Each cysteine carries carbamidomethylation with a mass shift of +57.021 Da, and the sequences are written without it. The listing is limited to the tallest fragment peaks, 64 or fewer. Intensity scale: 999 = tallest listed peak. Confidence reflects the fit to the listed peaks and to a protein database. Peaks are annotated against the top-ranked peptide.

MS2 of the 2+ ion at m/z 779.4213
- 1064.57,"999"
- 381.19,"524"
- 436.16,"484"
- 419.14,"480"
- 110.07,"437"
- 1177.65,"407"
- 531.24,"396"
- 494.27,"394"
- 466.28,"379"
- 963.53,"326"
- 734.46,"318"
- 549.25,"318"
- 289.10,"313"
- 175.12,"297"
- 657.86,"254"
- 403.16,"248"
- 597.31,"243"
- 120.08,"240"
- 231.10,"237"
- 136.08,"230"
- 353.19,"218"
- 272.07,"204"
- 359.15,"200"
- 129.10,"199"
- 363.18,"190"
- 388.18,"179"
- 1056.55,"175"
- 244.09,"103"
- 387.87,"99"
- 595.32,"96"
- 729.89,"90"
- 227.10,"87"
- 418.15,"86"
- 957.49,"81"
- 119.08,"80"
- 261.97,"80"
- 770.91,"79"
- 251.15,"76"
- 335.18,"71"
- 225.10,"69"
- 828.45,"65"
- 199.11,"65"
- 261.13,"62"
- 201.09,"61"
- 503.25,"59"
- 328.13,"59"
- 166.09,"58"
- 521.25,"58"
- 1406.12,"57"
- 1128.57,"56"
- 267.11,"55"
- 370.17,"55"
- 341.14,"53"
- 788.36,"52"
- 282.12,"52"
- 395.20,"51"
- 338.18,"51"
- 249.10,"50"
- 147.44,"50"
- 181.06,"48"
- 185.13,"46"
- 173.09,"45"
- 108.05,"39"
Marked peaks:
mz,ion
175.12,y1
734.46,y6
963.53,y9
1064.57,y10
1177.65,y11
657.86,y12(2+)
729.89,y14(2+)
381.19,b4
494.27,b5
595.32,b6
363.18,b4-H2O
129.10,a2
353.19,a4
466.28,a5
770.91,precursor-NH3(2+)
225.10,int(SH)
251.15,int(HI)
282.12,int(GSH)
338.18,int(SHI)
395.20,int(GSHI)
110.07,immonium H
136.08,immonium Y
Hits:
1. VGSHITGGDIYGIIR, firm
Theoretical neutral mass: 1556.8311 Da
Matched intensity: 51%
Backbone bonds with an ion: 7 of 14
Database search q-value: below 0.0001
Protein: H(+)-transporting two-sector ATPase (TRIADDRAFT_50246, B3RW75)
Residues: 123-137

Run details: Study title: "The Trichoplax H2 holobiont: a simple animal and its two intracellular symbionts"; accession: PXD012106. Sample origin: Trichoplax sp. H2. FASP digestion of pooled Trichoplax (10 or 30 animals), 0.8-3 ug peptide, nanoLC 75 cm C18 column with 460 min gradient, Q Exactive Plus. Recorded for this sample: material: whole animals. Peptides were generated by digestion with trypsin. Fragmentation mode: HCD.